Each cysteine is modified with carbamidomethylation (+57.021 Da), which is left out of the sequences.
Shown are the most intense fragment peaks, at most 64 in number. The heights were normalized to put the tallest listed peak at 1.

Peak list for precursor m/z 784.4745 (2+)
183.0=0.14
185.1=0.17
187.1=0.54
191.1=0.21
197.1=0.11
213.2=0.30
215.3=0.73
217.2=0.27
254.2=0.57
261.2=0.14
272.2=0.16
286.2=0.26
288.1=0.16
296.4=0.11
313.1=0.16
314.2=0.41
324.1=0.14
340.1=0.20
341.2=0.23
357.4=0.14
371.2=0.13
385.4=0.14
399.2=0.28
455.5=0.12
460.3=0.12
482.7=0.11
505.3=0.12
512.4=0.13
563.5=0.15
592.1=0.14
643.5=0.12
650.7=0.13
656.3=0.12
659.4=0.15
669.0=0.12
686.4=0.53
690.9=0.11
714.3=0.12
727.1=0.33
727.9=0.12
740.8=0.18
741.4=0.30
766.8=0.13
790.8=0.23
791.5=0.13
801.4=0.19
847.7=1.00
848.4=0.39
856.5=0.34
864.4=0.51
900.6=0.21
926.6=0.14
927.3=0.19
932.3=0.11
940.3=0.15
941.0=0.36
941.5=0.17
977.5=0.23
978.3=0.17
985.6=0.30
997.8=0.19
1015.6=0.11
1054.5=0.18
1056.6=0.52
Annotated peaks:
m/z 187.1: a2+
m/z 197.1: b2-H2O+
m/z 215.3: b2+
m/z 261.2: y2+
m/z 286.2: a3+
m/z 314.2: b3+
m/z 357.4: a4+ or y3-NH3+
m/z 385.4: b4+
m/z 714.3: y6+
m/z 801.4: y7+
m/z 900.6: y8+
Leading candidate: TIVAPSVVSILNINK
ID confidence: confident
PTMs: none
Calculated monoisotopic mass: 1566.9345 Da
Precursor error: -0.0 ppm
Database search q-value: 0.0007
Taxon: Mus musculus

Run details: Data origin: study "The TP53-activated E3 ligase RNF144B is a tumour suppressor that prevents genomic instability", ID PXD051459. Origin (species): Mus musculus. Sample details: material: oncogene-expressing (E1A, HRas G12V) mouse embryonic fibroblasts; genotype: Rnf144b knockdown (shRNA); medium: DMEM with 10% FBS. For digestion, trypsin was used. Instrument: Orbitrap Eclipse (fragmentation by HCD). Low-resolution MS/MS; allow 0.5 m/z on fragment masses.